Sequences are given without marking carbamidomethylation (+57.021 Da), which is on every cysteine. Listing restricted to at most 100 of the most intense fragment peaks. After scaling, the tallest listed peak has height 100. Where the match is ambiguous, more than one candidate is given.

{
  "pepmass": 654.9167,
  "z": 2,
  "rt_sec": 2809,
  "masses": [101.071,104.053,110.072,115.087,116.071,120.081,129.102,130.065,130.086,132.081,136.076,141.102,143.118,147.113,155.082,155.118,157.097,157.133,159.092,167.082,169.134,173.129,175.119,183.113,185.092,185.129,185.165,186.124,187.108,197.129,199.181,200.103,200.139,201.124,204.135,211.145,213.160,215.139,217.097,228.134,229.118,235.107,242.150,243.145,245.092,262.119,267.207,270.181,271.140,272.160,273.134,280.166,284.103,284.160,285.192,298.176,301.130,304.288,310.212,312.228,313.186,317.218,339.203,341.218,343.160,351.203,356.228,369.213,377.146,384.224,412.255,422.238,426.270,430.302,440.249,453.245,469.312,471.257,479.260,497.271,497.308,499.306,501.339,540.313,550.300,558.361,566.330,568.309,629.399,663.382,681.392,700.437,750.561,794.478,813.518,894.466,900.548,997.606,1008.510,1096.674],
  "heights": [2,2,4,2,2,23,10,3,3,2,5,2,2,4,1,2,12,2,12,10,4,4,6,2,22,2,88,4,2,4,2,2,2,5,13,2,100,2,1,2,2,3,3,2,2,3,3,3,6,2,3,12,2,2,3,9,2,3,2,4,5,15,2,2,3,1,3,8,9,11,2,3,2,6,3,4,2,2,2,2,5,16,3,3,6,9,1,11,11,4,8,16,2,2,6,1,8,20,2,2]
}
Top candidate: VLVPSIAAGAIIGK (0.99)
PTMs: none; Monoisotopic mass: 1307.8177 Da; Error: +0.9 ppm; Intensity explained: 70%; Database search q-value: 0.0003
Marked peaks:
ion	m/z
y(1)-H2O+	129.102
y(1)-NH3+	130.086
y(1)+	147.113
PS-CO internal	157.097
IA-CO internal	157.133
PS-H2O internal	167.082
VP-CO internal	169.134
SI-CO internal	173.129
SI-H2O internal	183.113
PS internal	185.092
IA internal	185.129
a(2)+	185.165
y(2)-H2O+	186.124
y(2)-NH3+	187.108
VP internal	197.129
AAG internal	200.103
SI internal	201.124
y(2)+	204.135
b(2)+	213.160
GAI internal	242.150
AAGA internal	271.140
SIA internal	272.160
PSI-H2O internal	280.166
VPS internal	284.160
PSI internal	298.176
LVP internal	310.212
b(3)+	312.228
IAAG internal	313.186
y(3)+	317.218
PSIA internal	369.213
y(4)+	430.302
PSIAA internal	440.249
PSIAAG internal	497.271
y(11)++	499.306
y(5)+	501.339
y(6)+	558.361
y(7)+	629.399
y(8)+	700.437
y(9)+	813.518
y(10)+	900.548
y(11)+	997.606
y(12)+	1096.674

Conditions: The sample analysed here came from Macrostomum lignano. Footprint, tail tissue or PNA pull-down proteins reduced (DTT), alkylated (iodoacetamide), digested with trypsin, chymotrypsin, V8, LysC or LysN, ZipTip C18 cleanup; nano-HPLC C18 column coupled to Q Exactive. Protein cleavage by trypsin. How were the spectra acquired? On Q Exactive, using HCD.